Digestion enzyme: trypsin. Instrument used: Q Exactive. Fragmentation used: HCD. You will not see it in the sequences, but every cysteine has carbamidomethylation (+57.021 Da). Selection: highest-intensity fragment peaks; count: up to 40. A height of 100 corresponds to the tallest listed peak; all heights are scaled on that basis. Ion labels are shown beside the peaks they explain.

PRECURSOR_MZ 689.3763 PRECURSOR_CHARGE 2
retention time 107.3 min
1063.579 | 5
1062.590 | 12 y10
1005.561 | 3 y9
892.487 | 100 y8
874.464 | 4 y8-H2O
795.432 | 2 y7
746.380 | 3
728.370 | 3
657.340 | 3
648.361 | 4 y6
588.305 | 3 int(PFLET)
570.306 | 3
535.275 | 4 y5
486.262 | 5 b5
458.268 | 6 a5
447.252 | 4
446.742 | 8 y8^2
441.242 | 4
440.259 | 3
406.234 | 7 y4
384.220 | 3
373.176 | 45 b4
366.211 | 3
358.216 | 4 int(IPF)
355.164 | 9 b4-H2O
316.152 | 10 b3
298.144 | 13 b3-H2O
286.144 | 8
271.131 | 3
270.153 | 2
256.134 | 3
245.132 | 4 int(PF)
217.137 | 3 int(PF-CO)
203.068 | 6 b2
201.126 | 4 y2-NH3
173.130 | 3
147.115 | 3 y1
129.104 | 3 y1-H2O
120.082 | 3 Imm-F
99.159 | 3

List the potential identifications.
DSLGIPFLETSAK
Reliability: very high, 99%

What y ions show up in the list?
y1, y4, y5, y6, y7, y8, y9 and y10.

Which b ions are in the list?
b2, b3, b4 and b5.

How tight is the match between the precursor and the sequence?
Calculated m/z: 689.3666; error: +14.0 ppm.